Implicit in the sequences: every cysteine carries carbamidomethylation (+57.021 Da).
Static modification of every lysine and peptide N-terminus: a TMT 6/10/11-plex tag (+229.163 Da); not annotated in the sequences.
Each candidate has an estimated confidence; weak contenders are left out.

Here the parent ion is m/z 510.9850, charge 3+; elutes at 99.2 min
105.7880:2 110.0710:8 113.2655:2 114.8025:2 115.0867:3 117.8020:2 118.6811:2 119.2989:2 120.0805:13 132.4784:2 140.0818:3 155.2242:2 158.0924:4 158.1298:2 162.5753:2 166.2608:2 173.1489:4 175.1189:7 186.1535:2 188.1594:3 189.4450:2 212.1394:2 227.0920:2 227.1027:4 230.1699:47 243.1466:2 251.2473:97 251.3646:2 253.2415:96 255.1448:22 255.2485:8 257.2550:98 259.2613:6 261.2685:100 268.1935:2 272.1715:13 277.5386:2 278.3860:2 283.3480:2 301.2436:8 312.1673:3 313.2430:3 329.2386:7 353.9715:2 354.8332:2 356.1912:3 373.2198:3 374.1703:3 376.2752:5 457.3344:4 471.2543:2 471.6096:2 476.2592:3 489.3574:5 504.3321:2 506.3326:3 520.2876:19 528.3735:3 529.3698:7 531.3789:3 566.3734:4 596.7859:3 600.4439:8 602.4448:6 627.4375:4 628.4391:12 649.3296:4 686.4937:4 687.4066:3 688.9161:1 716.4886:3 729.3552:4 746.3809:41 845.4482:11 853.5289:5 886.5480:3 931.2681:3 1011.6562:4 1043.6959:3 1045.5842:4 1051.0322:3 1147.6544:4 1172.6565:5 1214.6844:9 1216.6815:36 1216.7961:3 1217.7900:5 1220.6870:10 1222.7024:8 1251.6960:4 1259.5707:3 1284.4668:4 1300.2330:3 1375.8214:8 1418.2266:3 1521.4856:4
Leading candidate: VKVPEFTPR
Chance of being right: 99%
Chemical formula: C66[13C]8H121N15[15N]2O17 | Calculated mass: 1529.9335 Da | Bond coverage: 8 of 8 | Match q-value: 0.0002 | Protein: E1 ubiquitin-activating enzyme (MGAL_10B049942, A0A8B6GA17) | Measured neutral mass: 1529.933 Da
Ion assignments:
- 175.1189: y1
- 272.1715: y2
- 373.2198: y3
- 520.2876: y4
- 649.3296: y5
- 746.3809: y6
- 845.4482: y7
- 329.2386: b1
- 686.4937: b2
- 1011.6562: b5
- 506.3326: b5++
- 158.0924: y1-NH3
- 255.1448: y2-NH3
- 356.1912: y3-NH3
- 729.3552: y6-NH3
- 301.2436: a1
- 120.0805: imm(F)
- 230.1699: tag ion

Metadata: Species: Mytilus galloprovincialis. Sample details: run type: fraction series; material: gills; mixed conditions: control, solvent control (acetone) and TDCPP 10 µg/L at 7 and 28 days; extract: high pH reversed-phase peptide fraction; fraction: fraction 7. Cleavage enzyme: trypsin. MS used: LTQ Orbitrap Elite.